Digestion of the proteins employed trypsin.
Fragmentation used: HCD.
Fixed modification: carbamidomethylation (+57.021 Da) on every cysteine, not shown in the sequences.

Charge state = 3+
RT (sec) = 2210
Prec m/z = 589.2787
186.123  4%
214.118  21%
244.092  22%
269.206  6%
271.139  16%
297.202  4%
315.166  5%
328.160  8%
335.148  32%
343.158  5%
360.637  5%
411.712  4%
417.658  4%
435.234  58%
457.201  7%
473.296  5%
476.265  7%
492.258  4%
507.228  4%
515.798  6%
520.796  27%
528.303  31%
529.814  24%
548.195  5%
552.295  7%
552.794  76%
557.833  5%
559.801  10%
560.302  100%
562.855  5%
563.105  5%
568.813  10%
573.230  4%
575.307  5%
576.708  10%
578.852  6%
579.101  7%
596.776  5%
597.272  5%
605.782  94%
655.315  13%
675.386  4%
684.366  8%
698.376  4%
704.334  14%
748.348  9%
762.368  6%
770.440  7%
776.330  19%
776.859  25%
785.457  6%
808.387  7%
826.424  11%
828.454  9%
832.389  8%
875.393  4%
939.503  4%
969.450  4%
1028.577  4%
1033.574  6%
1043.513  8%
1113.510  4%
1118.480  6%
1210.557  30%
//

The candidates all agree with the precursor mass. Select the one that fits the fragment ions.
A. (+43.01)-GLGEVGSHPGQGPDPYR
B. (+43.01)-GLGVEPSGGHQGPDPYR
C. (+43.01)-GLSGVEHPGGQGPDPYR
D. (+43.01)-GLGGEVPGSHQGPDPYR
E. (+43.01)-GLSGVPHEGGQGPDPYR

(D)
Matched b and y ions by option: 9 for A, 8 for B, 5 for C, 14 for D and 5 for E.

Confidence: very strong
Matched peaks: 435.23 y3 | 704.33 y6 | 832.39 y7 | 969.45 y8 | 1113.51 y10 | 1210.56 y11 | 605.78 y11(2+) | 655.32 y12(2+) | 748.35 y14(2+) | 776.86 y15(2+) | 214.12 b2 | 271.14 b3 | 328.16 b4 | 457.20 b5 | 596.78 y11-18(2+) | 597.27 y11-17(2+) | 186.12 a2 | 244.09 internal GGE | 343.16 internal GGEV | 507.23 internal PGSHQ